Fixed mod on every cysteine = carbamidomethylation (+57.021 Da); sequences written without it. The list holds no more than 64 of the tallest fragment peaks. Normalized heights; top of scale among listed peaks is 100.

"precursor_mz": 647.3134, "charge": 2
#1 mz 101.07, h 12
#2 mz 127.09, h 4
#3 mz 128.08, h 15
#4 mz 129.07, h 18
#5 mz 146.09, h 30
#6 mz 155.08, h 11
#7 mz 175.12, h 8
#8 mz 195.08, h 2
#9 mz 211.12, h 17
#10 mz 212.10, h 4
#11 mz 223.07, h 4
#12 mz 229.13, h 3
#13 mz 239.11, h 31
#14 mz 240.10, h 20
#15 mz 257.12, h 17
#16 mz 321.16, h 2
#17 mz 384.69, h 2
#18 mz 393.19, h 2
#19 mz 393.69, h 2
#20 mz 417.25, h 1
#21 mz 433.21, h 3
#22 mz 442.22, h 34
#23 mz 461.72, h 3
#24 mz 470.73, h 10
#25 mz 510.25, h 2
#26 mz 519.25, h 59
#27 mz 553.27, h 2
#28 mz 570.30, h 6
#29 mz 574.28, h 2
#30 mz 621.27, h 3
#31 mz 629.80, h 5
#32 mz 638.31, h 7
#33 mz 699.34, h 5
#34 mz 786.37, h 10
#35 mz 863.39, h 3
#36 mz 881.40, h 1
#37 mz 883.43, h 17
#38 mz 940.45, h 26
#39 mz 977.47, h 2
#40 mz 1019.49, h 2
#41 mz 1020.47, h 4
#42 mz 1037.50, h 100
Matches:
1. QQPGPSEH[+15.9949]IER (90%)
Matched intensity: 79% | Bond coverage: 8 of 10 | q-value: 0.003 | Source protein: Vasodilator-stimulated phosphoprotein (VASP, P50552) | Residues: 144-154
Peak labels: y1 175.12, y3 417.25, y4 570.30, y5 699.34, y6 786.37, y6++ 393.69, y7 883.43, y7++ 442.22, y8 940.45, y8++ 470.73, y9 1037.50, y9++ 519.25, b2 257.12, y4-NH3 553.27, y6-H2O++ 384.69, y7-H2O++ 433.21, y8-H2O++ 461.72, y9-H2O 1019.49, y9-NH3 1020.47, y9-H2O++ 510.25, y10-H2O++ 574.28, b2-H2O 239.11, b2-NH3 240.10, b4-H2O 393.19, a1 101.07, a2 229.13, p-H2O++ 638.31, internal PG-CO 127.09, internal PG 155.08

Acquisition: The sample analysed here came from Homo sapiens. Myc-VASP immunoprecipitated from HEK293 cells, SDS-PAGE band excised, reduced, alkylated, in-gel digested with ArgC or trypsin, C18 desalted; Easy nLC 1200 with PepMap C18, 45 min gradient, Q Exactive HF DDA top15 HCD. Experimental condition: strain: HEK293; material: immunoprecipitated Myc-VASP gel band; genotype: overexpression of Myc-tagged human VASP; treatment: MG-132; dose: 10 µM; time: 1 h; extract: Myc immunoprecipitation. Protease: trypsin. Setup: Q Exactive HF, HCD.